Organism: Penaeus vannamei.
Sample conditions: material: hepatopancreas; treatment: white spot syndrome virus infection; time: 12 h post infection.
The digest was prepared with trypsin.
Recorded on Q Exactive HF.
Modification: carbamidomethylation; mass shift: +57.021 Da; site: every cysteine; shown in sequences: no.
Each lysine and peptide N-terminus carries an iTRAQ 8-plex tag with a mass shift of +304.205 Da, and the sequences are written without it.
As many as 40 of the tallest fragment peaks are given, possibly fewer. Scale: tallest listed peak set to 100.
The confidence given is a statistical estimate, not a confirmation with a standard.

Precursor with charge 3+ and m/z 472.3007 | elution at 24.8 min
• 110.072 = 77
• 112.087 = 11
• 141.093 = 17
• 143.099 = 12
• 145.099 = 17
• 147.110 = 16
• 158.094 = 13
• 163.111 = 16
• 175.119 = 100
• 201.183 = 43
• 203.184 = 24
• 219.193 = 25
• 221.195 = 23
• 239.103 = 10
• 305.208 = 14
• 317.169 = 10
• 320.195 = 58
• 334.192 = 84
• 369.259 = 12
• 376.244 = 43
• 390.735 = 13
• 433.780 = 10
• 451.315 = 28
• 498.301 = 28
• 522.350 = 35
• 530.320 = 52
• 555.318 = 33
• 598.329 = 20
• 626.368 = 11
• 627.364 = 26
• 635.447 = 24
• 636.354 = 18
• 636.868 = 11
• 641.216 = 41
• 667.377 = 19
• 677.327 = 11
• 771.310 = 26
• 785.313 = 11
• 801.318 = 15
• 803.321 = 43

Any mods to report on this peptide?
None.

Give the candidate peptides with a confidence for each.
APGHIIAK - 99%

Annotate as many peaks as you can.
mz,ion
451.315,y1
522.350,y2
376.244,b1
530.320,b3
667.377,b4
334.192,b4(2+)
390.735,b5(2+)
110.072,immonium H
305.208,tag ion

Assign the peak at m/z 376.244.
You are looking at b1 at m/z 376.244, which corresponds to the first residue (A), charge 1+.

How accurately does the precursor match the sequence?
By calculation the m/z is 472.3045, which means an error of -8.1 ppm.

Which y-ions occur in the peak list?
y1 and y2.